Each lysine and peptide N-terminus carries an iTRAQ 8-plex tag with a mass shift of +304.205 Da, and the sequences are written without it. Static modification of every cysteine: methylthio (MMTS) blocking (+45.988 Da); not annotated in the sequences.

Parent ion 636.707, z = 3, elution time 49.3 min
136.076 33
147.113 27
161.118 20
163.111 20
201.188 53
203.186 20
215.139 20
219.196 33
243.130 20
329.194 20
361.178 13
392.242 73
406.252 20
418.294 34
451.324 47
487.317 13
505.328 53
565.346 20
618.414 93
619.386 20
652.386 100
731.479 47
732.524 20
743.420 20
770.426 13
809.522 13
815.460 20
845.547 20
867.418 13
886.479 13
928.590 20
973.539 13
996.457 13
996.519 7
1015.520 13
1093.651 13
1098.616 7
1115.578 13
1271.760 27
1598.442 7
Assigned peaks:
451.324 → y1+ +K
652.386 → y3+ +SN
815.460 → y4+ +Y
392.242 → b1+ +S
505.328 → b2+ +L
618.414 → b3+ +I
845.547 → b5+ +IN
1093.651 → b7+ +TF
487.317 → b2-H2O+
928.590 → b6-H2O+
136.076 → Imm-Y
Likeliest peptide: SLIINTFYSNK
Match probability: 99%
Lower-ranked matches: none in contention
PTMs: only the fixed ones
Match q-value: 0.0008
Precursor neutral mass: 1907.099 Da
Order taken from the database: I4-N5, T6-F7, S9-N10

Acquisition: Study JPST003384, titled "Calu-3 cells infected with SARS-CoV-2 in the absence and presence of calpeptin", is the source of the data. Source species: Homo sapiens. Experimental condition: strain: Calu-3; material: cells. For digestion, trypsin was used. The instrument in this experiment was TripleTOF 5600.